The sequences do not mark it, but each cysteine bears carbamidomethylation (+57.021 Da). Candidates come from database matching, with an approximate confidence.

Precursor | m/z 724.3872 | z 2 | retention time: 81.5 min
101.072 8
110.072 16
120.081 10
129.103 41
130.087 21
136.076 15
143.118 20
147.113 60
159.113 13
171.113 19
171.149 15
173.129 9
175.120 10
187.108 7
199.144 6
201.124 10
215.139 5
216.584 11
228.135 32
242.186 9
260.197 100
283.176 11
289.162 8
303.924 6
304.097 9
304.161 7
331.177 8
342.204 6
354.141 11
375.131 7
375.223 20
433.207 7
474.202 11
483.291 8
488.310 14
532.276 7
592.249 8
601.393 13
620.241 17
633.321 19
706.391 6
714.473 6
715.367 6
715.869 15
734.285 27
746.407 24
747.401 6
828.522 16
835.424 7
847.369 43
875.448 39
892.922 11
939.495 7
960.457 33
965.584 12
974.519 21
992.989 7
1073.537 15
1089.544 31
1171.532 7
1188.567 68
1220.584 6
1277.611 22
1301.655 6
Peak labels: 147.113 y1 +K | 260.197 y2 +I | 375.223 y3 +D | 488.310 y4 +L | 601.393 y5 +L | 714.473 y6 +I | 828.522 y7 +N | 965.584 y8 +H | 483.291 y8^2+ | 354.141 b3 +[-17.0265]-QNQ | 620.241 b5 +EH | 734.285 b6 +N | 847.369 b7 +I | 960.457 b8 +L | 1073.537 b9 +L | 1188.567 b10 +D | 1301.655 b11 +I | 129.103 y1-H2O | 130.087 y1-NH3 | 242.186 y2-H2O | 1171.532 b10-NH3 | 592.249 a5 | 715.367 precursor-H2O^2+ | 715.869 precursor-NH3^2+ | 342.204 int LLD | 101.072 imm Q | 110.072 imm H
First choice: [-17.0265]-QNQEHNILLDIK (0.90)
Formula: C63H102N18O21; Monoisotopic mass: 1446.7467 Da; Bonds covered: 9 of 11; Protein: Keratin, type I cytoskeletal 20 (Krt20, Q9D312); Protein positions: 356-367; Organism: Mus musculus; Residues the ladder does not order: Q1-Q3
Another precursor seems to contribute: VAGMDVELTVEER [z=2] - 171.113 b2 | 175.120 y1 | 228.135 b3 | 304.161 y2 | 433.207 y3 | 474.202 b5 | 532.276 y4 | 633.321 y5 | 746.407 y6 | 875.448 y7 | 974.519 y8 | 1089.544 y9 | 1220.584 y10 | 1277.611 y11

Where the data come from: The sample was sourced from Mus musculus. Conditions of this sample: genotype: wild type; health: healthy. For digestion, trypsin was used. The spectra come from Q Exactive HF-X, and fragmentation was by HCD.